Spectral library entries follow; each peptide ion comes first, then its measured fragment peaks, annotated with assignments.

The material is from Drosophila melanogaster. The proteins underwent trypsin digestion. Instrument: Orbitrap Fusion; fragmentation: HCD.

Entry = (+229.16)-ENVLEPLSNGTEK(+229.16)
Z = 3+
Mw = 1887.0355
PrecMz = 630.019
m/z	Height	assignment
110.07	5
120.08	15
136.08	7
158.09	6
175.12	19
176.16	4
183.15	40	int(PL-CO)
188.16	4
211.14	12	int(PL)
227.95	7
227.97	7
230.17	39	tag ion
280.17	6	int(PLS-H2O)
298.18	6	int(PLS)
359.21	8	b1
376.28	47	y1
473.26	37	b2
487.31	7	y2-H2O
505.32	28	y2
520.33	4
544.33	30	a3
571.37	5
572.32	87	b3
606.36	15	y3
607.80	4
645.38	5	y4-H2O
657.41	8	a4
663.39	30	y4
685.41	49	b4
760.40	5	y5-NH3
777.43	14	y5
786.45	14	a5
814.45	100	b5
846.45	6	y6-H2O
847.43	11	y6-NH3
864.46	24	y6
977.54	7	y7
1074.60	5	y8
1100.54	4
1101.54	5
Assignment confidence: 99%

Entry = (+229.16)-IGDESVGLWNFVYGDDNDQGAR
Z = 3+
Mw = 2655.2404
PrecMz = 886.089
m/z	Height	assignment
120.08	35	immonium F
136.08	24	immonium Y
155.08	15
159.09	100	immonium W
175.12	19	y1
230.17	14	tag ion
234.12	11	int(NF-CO)
262.12	9	int(NF)
284.10	22
301.13	18	int(WN)
303.18	7	y3
369.18	13
376.28	12
414.21	7	y4-NH3
431.24	40	y4
444.24	7
448.20	8	int(WNF)
484.20	9
515.30	19	b3
593.82	16
626.41	10
644.34	13	b4
648.43	7
660.31	23	y6
713.37	9	b5-H2O
724.37	10
731.38	35	b5
775.33	21	y7
802.45	11	a6
830.45	26	b6
853.53	8
890.36	10	y8
947.38	46	y9
972.56	21	a8
1000.55	86	b8
1110.44	67	y10
1186.63	10	b9
1209.51	23	y11
1300.67	16	b10
1356.58	9	y12
Assignment confidence: 99%